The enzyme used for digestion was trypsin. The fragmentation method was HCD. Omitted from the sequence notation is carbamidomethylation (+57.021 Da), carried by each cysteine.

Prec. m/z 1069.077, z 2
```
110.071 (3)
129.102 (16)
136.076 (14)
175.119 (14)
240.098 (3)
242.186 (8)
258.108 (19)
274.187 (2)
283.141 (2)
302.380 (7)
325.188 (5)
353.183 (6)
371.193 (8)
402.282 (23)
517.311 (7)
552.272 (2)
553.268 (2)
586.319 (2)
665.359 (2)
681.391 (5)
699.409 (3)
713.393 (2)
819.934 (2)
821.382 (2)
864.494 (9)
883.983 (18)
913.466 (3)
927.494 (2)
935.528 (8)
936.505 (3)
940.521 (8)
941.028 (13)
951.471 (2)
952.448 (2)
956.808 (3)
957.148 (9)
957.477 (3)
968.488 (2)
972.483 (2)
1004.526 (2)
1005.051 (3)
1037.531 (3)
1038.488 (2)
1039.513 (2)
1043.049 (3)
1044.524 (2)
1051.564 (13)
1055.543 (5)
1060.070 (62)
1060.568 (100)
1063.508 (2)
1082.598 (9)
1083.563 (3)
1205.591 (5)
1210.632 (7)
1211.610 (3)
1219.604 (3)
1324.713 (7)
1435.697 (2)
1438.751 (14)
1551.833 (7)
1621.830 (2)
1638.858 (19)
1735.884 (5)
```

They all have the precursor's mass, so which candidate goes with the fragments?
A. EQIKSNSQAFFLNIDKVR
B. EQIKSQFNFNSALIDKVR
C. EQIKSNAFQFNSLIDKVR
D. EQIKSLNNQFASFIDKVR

Selected: D, EQIKSLNNQFASFIDKVR. Matching the b and y ions to the spectrum gives 13 for A, 13 for B, 13 for C and 21 for D.

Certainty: 99%
Fragment annotation: 175.119 [y1], 240.098 [b2-18], 242.186 [int IK], 258.108 [b2], 274.187 [y2], 353.183 [b3-18], 371.193 [b3], 402.282 [y3], 517.311 [y4], 586.319 [b5], 681.391 [b6-18], 699.409 [b6], 819.934 [y14(2+)], 864.494 [y7], 883.983 [y15(2+)], 927.494 [b8], 935.528 [y8], 940.521 [y16(2+)], 941.028 [y16(2+) iso1], 1037.531 [b9-18], 1055.543 [b9], 1060.070 [p-18(2+)], 1060.568 [p-17(2+)], 1082.598 [y9], 1324.713 [y11], 1438.751 [y12], 1551.833 [y13], 1621.830 [y14-17], 1638.858 [y14], 1735.884 [b15]